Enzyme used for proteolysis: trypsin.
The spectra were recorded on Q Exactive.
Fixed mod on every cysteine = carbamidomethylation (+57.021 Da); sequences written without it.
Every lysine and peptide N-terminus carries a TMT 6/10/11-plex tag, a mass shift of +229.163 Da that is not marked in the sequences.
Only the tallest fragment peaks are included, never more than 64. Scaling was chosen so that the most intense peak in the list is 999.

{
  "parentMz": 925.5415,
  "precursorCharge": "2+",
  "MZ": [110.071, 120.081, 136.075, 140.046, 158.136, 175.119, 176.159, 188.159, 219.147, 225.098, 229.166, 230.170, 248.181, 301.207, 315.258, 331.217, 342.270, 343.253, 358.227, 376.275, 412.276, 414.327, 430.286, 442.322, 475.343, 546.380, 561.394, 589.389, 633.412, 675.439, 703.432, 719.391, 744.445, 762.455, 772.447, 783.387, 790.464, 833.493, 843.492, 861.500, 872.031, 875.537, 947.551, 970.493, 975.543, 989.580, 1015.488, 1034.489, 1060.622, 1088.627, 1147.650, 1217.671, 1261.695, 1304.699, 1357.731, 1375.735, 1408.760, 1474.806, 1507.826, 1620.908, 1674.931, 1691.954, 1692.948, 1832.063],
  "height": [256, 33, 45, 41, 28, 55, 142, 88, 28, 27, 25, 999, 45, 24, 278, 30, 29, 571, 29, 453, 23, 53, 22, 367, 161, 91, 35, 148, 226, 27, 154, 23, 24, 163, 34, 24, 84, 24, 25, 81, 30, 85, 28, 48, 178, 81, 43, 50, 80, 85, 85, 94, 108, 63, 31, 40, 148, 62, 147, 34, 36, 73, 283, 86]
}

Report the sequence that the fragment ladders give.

The precursor appears at m/z 925.5415 with charge 2+; its neutral mass is 1849.068 Da.

The y ladder begins at 19.018 (water plus a proton) and is read from the C-terminus:
y1 376.275: +357.257 = K(+229.16)
y2 475.343: +99.068 = V
y3 546.380: +71.037 = A
y4 633.412: +87.032 = S
y5 762.455: +129.043 = E
y6 875.537: +113.082 = L/I
y7 989.580: +114.043 = N
y8 1060.622: +71.042 = A
y9 1147.650: +87.028 = S
y10 1261.695: +114.045 = N
y11 1408.760: +147.065 = F
y12 1507.826: +99.066 = V
Going from the last y ion to the whole peptide (MH+): 342.25 = L/I with the terminal +229.16

b series from the N-terminal end, starting value H+ (1.007):
b1 343.253: +342.246 = L/I with the terminal +229.16
b2 442.322: +99.069 = V
b3 589.389: +147.067 = F
b4 703.432: +114.043 = N
b5 790.464: +87.032 = S
b6 861.500: +71.036 = A
b7 975.543: +114.043 = N
b8 1088.627: +113.084 = L/I
b9 1217.671: +129.044 = E
b10 1304.699: +87.028 = S
b11 1375.735: +71.036 = A
b12 1474.806: +99.071 = V
Between the last b ion and the whole peptide (MH+ - H2O): 357.26 = K(+229.16)

The peptide assignment is IVFNSANIESAVK, for which the calculated mass is 1849.071 Da. The mass differences alone cannot distinguish L from I.

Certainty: 99%
Fragment assignments: 376.275 (y1 +K), 475.343 (y2 +V), 546.380 (y3 +A), 633.412 (y4 +S), 762.455 (y5 +E), 875.537 (y6 +I), 989.580 (y7 +N), 1060.622 (y8 +A), 1147.650 (y9 +S), 1261.695 (y10 +N), 1408.760 (y11 +F), 1507.826 (y12 +V), 343.253 (b1 +I), 442.322 (b2 +V), 589.389 (b3 +F), 703.432 (b4 +N), 790.464 (b5 +S), 861.500 (b6 +A), 975.543 (b7 +N), 1088.627 (b8 +I), 1217.671 (b9 +E), 1304.699 (b10 +S), 1375.735 (b11 +A), 1474.806 (b12 +V), 744.445 (y5-H2O), 772.447 (b5-H2O), 843.492 (b6-H2O), 1357.731 (b11-H2O), 315.258 (a1), 414.327 (a2), 561.394 (a3), 675.439 (a4), 947.551 (a7), 120.081 (imm F), 230.170 (tag ion)